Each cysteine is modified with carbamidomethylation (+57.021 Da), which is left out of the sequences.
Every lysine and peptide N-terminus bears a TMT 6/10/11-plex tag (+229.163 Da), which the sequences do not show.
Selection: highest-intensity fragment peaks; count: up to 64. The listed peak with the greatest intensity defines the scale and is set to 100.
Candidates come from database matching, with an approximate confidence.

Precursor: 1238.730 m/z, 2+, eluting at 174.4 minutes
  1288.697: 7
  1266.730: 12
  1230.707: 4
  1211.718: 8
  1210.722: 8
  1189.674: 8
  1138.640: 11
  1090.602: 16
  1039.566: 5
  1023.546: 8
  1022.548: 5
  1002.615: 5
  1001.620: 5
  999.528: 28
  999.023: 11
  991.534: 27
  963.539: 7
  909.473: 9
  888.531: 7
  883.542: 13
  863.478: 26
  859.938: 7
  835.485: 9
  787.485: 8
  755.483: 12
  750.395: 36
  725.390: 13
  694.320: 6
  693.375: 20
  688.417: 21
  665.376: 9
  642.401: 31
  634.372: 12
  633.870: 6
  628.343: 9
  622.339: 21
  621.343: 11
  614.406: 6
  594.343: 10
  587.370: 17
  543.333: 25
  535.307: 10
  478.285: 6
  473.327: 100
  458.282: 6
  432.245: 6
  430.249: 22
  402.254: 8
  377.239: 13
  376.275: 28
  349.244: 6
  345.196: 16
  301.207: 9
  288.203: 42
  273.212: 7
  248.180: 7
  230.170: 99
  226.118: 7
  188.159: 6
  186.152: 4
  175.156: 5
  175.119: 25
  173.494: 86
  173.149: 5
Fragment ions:
| m/z | ion |
|---|---|
| 175.12 | y1 +R |
| 288.20 | y2 +I |
| 628.34 | y5 +PQD |
| 725.39 | y6 +P |
| 909.47 | y8 +PS |
| 1266.73 | y9 +K |
| 633.87 | y9(2+) |
| 301.21 | b1 +A |
| 430.25 | b2 +E |
| 543.33 | b3 +L |
| 642.40 | b4 +V |
| 755.48 | b5 +L |
| 883.54 | b6 +Q |
| 1210.72 | b9 +VID |
| 273.21 | a1 |
| 402.25 | a2 |
| 614.41 | a4 |
| 230.17 | whole tag |
| 1211.72 | b9 13C |
Sequences that fit:
* AELVLQVIDKPSPPQDIR: very high, 99%
Molecular formula: C106[13C]8H192N26[15N]2O32
Backbone bonds with an ion: 12 of 17
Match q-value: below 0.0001
Order not fixed by the main ion series: V7-D9, P11-S12, P14-D16
Likely also present: FTGSAGIQVVGDDLTVTNPK (2+), giving y1 376.28, y2 473.33, b2 478.29, b3 535.31, y3 587.37, b4 622.34, y4 688.42, b5 693.38, b6 750.40, y5 787.49, b7 863.48, y6 888.53, b8 991.53, y7 1001.62, b9 1090.60, b10 1189.67, y10 1288.70

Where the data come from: The sample originates from Sus scrofa domesticus. Sample details: strain: Large White; material: myocardial tissue. Proteolysis: trypsin. Acquired on Orbitrap Fusion with HCD.